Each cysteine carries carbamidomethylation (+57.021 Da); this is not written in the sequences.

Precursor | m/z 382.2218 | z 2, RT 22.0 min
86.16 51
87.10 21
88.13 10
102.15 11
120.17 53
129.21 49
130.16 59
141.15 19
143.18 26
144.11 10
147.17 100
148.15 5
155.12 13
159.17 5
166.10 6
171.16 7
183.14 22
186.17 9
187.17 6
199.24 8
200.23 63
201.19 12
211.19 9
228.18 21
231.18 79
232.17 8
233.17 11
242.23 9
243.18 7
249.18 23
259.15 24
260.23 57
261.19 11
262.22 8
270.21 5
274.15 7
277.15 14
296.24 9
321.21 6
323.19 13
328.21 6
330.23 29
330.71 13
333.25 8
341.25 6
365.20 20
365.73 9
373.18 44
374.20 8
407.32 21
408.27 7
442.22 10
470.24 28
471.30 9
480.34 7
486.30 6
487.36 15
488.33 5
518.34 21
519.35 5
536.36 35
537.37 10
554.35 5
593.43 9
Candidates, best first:
1. GAFDILK, 99%
Modifications: none
Mass error: +1.9 ppm
Intensity explained: 27%
Bond coverage: 2 of 6
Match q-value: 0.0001
Taxon: Nitrosopumilus maritimus
Fragment annotation:
86.16 51 immonium L/I
87.10 21 unassigned
88.13 10 unassigned
102.15 11 unassigned
120.17 53 immonium F
129.21 49 b2 or y1-H2O
130.16 59 unassigned
141.15 19 unassigned
143.18 26 unassigned
144.11 10 unassigned
147.17 100 y1
148.15 5 unassigned
155.12 13 unassigned
159.17 5 unassigned
166.10 6 unassigned
171.16 7 unassigned
183.14 22 unassigned
186.17 9 unassigned
187.17 6 unassigned
199.24 8 unassigned
200.23 63 unassigned
201.19 12 unassigned
211.19 9 unassigned
228.18 21 unassigned
231.18 79 unassigned
232.17 8 unassigned
233.17 11 unassigned
242.23 9 y2-H2O
243.18 7 unassigned
249.18 23 unassigned
259.15 24 unassigned
260.23 57 y2
261.19 11 unassigned
262.22 8 unassigned
270.21 5 unassigned
274.15 7 unassigned
277.15 14 unassigned
296.24 9 unassigned
321.21 6 unassigned
323.19 13 unassigned
328.21 6 unassigned
330.23 29 unassigned
330.71 13 unassigned
333.25 8 unassigned
341.25 6 unassigned
365.20 20 unassigned
365.73 9 unassigned
373.18 44 unassigned
374.20 8 unassigned
407.32 21 unassigned
408.27 7 unassigned
442.22 10 unassigned
470.24 28 unassigned
471.30 9 unassigned
480.34 7 unassigned
486.30 6 b5-H2O
487.36 15 unassigned
488.33 5 unassigned
518.34 21 unassigned
519.35 5 unassigned
536.36 35 unassigned
537.37 10 unassigned
554.35 5 unassigned
593.43 9 unassigned

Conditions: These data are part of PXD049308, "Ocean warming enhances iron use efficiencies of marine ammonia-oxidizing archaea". Organism: Nitrosopumilus maritimus SCM1. The protease used was trypsin. MS used: Orbitrap Fusion. Fragments were measured at unit resolution, so match them within 0.5 m/z.